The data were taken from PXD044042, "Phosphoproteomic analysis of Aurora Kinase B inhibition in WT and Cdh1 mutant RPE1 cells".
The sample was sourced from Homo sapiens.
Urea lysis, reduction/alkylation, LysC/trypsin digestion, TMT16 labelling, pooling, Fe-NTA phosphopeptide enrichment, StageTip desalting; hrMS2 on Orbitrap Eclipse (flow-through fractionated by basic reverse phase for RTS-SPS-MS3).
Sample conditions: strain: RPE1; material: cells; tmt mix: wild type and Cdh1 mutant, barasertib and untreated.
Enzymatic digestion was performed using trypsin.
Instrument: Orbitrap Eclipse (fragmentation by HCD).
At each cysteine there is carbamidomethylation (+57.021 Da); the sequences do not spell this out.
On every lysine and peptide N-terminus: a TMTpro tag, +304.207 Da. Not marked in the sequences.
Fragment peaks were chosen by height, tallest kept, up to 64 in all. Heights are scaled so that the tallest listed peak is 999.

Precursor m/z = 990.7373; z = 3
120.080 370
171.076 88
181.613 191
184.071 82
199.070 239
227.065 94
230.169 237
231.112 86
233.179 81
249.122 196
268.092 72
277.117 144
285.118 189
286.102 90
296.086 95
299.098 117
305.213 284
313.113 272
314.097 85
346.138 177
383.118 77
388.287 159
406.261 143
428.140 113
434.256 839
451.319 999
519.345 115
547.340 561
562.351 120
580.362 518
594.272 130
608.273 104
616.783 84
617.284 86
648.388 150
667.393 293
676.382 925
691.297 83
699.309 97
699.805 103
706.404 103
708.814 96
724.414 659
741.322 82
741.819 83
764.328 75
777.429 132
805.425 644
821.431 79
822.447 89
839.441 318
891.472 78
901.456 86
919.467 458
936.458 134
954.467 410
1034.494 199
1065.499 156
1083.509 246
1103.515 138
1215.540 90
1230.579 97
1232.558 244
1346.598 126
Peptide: ELEENDS(ph)ENS(ph)EFEDDGSEK
Conf.: 99%
Also possible: nothing close
Formula: C103[13C]14H180N24[15N]4O57P2; Calculated mass: 2969.1873 Da; Precursor mass error: +0.9 ppm; Matched intensity: 73%; Bond coverage: 14 of 18; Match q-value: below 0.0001; Protein: 17S U2 SnRNP complex component HTATSF1 (HTATSF1, O43719); Residues whose order the peaks leave open: S7-E11
Labelled peaks:
120.080 370 imm F
171.076 88 ?
181.613 191 ?
184.071 82 ?
199.070 239 ?
227.065 94 ?
230.169 237 ?
231.112 86 ?
233.179 81 ?
249.122 196 internal EF-CO
268.092 72 ?
277.117 144 internal EF
285.118 189 ?
286.102 90 ?
296.086 95 ?
299.098 117 ?
305.213 284 cleaved tag
313.113 272 ?
314.097 85 ?
346.138 177 ?
383.118 77 ?
388.287 159 ?
406.261 143 a1+
428.140 113 ?
434.256 839 b1+
451.319 999 y1+
519.345 115 a2+
547.340 561 b2+
562.351 120 y2-H2O+
580.362 518 y2+
594.272 130 ?
608.273 104 ?
616.783 84 ?
617.284 86 ?
648.388 150 a3+
667.393 293 y3+
676.382 925 b3+
691.297 83 ?
699.309 97 ?
699.805 103 ?
706.404 103 y4-H2O+
708.814 96 ?
724.414 659 y4+
741.322 82 ?
741.819 83 ?
764.328 75 ?
777.429 132 a4+
805.425 644 b4+
821.431 79 y5-H2O+
822.447 89 ?
839.441 318 y5+
891.472 78 a5+
901.456 86 b5-H2O+
919.467 458 b5+
936.458 134 y6-H2O+
954.467 410 y6+
1034.494 199 b6+
1065.499 156 y7-H2O+
1083.509 246 y7+
1103.515 138 b7-H3PO4+
1215.540 90 ?
1230.579 97 y8+
1232.558 244 b8-H3PO4+
1346.598 126 b9-H3PO4+